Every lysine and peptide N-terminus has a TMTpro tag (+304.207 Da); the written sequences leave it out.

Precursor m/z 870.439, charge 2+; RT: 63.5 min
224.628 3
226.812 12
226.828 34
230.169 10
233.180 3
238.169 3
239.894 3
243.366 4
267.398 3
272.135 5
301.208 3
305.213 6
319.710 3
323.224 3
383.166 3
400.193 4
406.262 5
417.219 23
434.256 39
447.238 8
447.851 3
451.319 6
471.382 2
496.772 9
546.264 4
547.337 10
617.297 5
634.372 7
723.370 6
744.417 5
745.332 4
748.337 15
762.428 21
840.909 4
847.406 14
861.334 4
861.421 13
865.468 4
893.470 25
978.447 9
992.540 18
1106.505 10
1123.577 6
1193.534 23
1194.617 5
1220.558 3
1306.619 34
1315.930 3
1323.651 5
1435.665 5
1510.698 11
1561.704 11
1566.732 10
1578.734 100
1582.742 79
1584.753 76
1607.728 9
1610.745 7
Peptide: ELSQMVMAEQNR
Chance of being right: 0.99
Intensity explained: 40%
Neutral mass: 1738.863 Da
Annotation:
224.628 3 n/a
226.812 12 n/a
226.828 34 n/a
230.169 10 n/a
233.180 3 n/a
238.169 3 n/a
239.894 3 n/a
243.366 4 n/a
267.398 3 n/a
272.135 5 y2-NH3
301.208 3 n/a
305.213 6 intact tag
319.710 3 n/a
323.224 3 n/a
383.166 3 n/a
400.193 4 y3-NH3
406.262 5 a1
417.219 23 y3
434.256 39 b1
447.238 8 n/a
447.851 3 n/a
451.319 6 n/a
471.382 2 n/a
496.772 9 n/a
546.264 4 y4
547.337 10 b2
617.297 5 y5
634.372 7 b3
723.370 6 n/a
744.417 5 b4-H2O
745.332 4 n/a
748.337 15 y6
762.428 21 b4
840.909 4 n/a
847.406 14 y7
861.334 4 n/a
861.421 13 n/a
865.468 4 a5
893.470 25 b5
978.447 9 y8
992.540 18 b6
1106.505 10 y9
1123.577 6 b7
1193.534 23 y10
1194.617 5 b8
1220.558 3 n/a
1306.619 34 y11
1315.930 3 n/a
1323.651 5 b9
1435.665 5 n/a
1510.698 11 n/a
1561.704 11 n/a
1566.732 10 n/a
1578.734 100 n/a
1582.742 79 n/a
1584.753 76 n/a
1607.728 9 n/a
1610.745 7 n/a

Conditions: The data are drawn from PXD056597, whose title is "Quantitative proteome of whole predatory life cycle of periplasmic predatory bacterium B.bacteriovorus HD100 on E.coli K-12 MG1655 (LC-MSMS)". The sample under study is from Bdellovibrio bacteriovorus HD100. Conditions of this sample: strain: HD100 and K-12 MG1655; material: cell pellet; genotype: wild type; medium: Ca/HEPES buffer. The digest was prepared with trypsin. Mass spectrometer used: Orbitrap Fusion Lumos.